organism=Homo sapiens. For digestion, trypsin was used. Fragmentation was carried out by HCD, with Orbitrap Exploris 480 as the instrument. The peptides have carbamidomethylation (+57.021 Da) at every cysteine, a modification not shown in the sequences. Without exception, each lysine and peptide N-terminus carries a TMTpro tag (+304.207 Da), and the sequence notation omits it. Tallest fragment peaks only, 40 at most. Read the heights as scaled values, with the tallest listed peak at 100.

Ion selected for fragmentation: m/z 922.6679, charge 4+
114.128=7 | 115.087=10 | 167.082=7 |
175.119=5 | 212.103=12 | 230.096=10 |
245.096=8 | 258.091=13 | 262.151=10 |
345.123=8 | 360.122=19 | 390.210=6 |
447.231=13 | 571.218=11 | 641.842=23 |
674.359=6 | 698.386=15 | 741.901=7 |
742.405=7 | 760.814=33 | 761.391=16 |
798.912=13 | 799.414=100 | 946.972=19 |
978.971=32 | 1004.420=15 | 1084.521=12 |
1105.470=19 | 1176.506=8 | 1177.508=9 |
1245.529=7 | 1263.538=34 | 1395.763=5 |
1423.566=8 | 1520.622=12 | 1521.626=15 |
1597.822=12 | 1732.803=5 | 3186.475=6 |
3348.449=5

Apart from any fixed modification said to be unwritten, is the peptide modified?
Yes, the peptide has oxidation on M11 and phosphorylation on Y20.

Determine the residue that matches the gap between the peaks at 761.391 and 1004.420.
That is a gap of 243.029, so it matches tyrosine (Y) with phosphorylation (residue mass 243.030).

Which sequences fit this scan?
1. EDGKEDISDPM[+15.9949]DPNPCSATY[+79.9663]SNLGQSR	high, 99%

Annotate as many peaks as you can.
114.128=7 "unassigned" | 115.087=10 "unassigned" | 167.082=7 "unassigned" |
175.119=5 "y1" | 212.103=12 "PN internal" | 230.096=10 "PC-CO internal" |
245.096=8 "PM[+15.9949] internal" | 258.091=13 "PC internal" | 262.151=10 "y2" |
345.123=8 "PCS internal" | 360.122=19 "DPM[+15.9949] internal" | 390.210=6 "y3" |
447.231=13 "y4" | 571.218=11 "PM[+15.9949]DPN internal" | 641.842=23 "b6 2+" |
674.359=6 "y6" | 698.386=15 "b7 2+" | 741.901=7 "b8 2+" |
742.405=7 "b8 2+ isotope" | 760.814=33 "y13 2+" | 761.391=16 "y7" |
798.912=13 "unassigned" | 799.414=100 "b9 2+" | 946.972=19 "unassigned" |
978.971=32 "b12 2+" | 1004.420=15 "y8" | 1084.521=12 "b14 2+" |
1105.470=19 "y9" | 1176.506=8 "y10" | 1177.508=9 "y10 isotope" |
1245.529=7 "y11-H2O" | 1263.538=34 "y11" | 1395.763=5 "b7" |
1423.566=8 "y12" | 1520.622=12 "y13" | 1521.626=15 "y13 isotope" |
1597.822=12 "b9" | 1732.803=5 "unassigned" | 3186.475=6 "unassigned" |
3348.449=5 "unassigned"

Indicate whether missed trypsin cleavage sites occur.
1 (after K4).

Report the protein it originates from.
Inactive tyrosine-protein kinase PEAK1 (PEAK1, Q9H792), residues 1088 to 1114.

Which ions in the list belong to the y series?
y1, y2, y3, y4, y6, y7, y8, y9, y10, y11, y12 and y13.

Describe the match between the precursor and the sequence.
The error is +1.7 ppm relative to the theoretical m/z of 922.6663.